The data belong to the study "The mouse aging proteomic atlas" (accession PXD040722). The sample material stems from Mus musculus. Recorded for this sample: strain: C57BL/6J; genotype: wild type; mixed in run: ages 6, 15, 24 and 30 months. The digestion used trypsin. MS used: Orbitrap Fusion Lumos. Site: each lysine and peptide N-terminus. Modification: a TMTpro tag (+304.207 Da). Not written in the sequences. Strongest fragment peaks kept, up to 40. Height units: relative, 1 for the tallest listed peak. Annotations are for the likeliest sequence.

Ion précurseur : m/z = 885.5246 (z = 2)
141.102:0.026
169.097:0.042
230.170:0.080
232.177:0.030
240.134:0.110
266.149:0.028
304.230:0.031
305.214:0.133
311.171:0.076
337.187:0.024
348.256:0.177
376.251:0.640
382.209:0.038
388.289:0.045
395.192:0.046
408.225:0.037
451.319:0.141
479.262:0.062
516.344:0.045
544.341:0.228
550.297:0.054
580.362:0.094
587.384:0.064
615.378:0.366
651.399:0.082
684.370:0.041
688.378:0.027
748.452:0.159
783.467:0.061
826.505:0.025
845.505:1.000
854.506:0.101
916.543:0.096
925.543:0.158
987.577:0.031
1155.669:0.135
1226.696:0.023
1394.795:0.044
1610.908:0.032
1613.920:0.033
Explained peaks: y1 +K (451.319), y2 +E (580.362), y3 +A (651.399), y4 +P (748.452), y5 +P (845.505), y6 +A (916.543), y7 +A (987.577), y9 +PA (1155.669), y10 +A (1226.696), y12 +PA (1394.795), b1 +A (376.251), b3 +PA (544.341), b4 +A (615.378), b6 +PA (783.467), b7 +A (854.506), b8 +A (925.543), a1 (348.256), a3 (516.344), a4 (587.384), a7 (826.505), internal-PA-28 (141.102), internal-PA (169.097), internal-PAA (240.134), internal-APP (266.149), internal-AAPA (311.171), internal-PAAP (337.187), internal-PPAE (395.192), internal-PAAPA (408.225), internal-PAAPAA (479.262), tag ion (305.214)
Proposed peptide: APAAPAAAPPAEK (99%)
Modifications: only the fixed ones
Monoisotopic mass: 1769.0333 Da
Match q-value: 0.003
Protein: Histone H1.2 (H1-2, P15864)
Residues: 5-17
Species: Mus musculus
Termini: one end was not made by the enzyme